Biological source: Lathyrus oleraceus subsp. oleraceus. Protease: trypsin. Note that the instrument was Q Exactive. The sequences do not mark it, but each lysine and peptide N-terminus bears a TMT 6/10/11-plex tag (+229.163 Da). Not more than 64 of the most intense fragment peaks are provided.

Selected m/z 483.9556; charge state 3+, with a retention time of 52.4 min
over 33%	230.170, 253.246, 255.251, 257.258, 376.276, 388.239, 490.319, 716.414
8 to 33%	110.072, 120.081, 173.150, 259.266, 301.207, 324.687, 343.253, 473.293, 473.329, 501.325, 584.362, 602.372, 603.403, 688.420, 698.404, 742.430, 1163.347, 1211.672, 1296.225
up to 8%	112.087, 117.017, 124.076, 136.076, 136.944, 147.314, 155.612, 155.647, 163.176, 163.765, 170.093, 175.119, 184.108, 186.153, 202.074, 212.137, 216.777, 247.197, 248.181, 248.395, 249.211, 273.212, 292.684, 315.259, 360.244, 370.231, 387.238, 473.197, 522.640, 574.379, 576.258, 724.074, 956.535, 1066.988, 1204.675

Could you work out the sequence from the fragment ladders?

At charge 3+, a precursor m/z of 483.9556 gives a neutral mass of 1448.845 Da.

Take water plus a proton (19.018) as the start and read the y series from the C-terminus:
y1 376.276: +357.258 = K(+229.16)
y2 490.319: +114.043 = N
y3 603.403: +113.084 = L/I
Whole peptide (MH+) minus the last y ion: 846.45 = a stretch of undetermined residues

In the b series, reading runs from the N-terminus and begins at a proton (1.007):
b1 301.207: +300.200 = A with the terminal +229.16
b2 388.239: +87.032 = S
b3 501.325: +113.086 = L/I
b4 602.372: +101.047 = T
b5 716.414: +114.042 = N

b 716.414 plus y 603.403 differs from the neutral mass plus two protons by 131.04 = M

matched_peptide = ASLTNMINK; calculated_mass = 1448.843 Da. The mass differences alone cannot distinguish L from I.

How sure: 0.99
Peak assignments: 230.170 = whole tag, 273.212 = a1, 301.207 = b1, 360.244 = a2, 370.231 = b2-H2O, 376.276 = y1, 388.239 = b2, 473.293 = y2-NH3, 473.329 = a3, 490.319 = y2, 501.325 = b3, 574.379 = a4, 584.362 = b4-H2O, 602.372 = b4, 603.403 = y3, 688.420 = a5, 698.404 = b5-H2O, 716.414 = b5